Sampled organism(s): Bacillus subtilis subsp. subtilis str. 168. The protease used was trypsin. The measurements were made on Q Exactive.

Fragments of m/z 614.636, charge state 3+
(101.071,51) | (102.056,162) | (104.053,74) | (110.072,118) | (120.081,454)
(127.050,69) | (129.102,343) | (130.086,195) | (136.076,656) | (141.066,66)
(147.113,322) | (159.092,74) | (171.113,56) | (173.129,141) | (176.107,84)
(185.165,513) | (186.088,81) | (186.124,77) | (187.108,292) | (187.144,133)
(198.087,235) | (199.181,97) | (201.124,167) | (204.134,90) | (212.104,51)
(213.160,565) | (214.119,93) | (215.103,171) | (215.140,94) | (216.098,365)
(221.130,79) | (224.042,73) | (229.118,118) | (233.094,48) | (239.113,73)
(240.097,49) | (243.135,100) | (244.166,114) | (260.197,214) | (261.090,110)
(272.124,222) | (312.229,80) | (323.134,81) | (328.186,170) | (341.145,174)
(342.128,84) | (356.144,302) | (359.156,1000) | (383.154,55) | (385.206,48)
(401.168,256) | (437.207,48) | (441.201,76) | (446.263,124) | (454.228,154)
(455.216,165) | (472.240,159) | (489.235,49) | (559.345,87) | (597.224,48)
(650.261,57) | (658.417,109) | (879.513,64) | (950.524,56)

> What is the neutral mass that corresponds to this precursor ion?
Subtract 1.00728 from the m/z and multiply the result by 3: 1840.886 Da.

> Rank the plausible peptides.
* THYM(+15.99)TLEYEVLGEIK (99%)

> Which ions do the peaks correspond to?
{"imm(E)": 102.056, "imm(M)": 104.053, "imm(H)": 110.072, "y1-18": 129.102, "y1-17": 130.086, "imm(Y)": 136.076, "y1": 147.113, "b2": 239.113, "y2": 260.197, "y4": 446.263, "y5": 559.345, "b5": 650.261, "y6": 658.417, "y8": 950.524}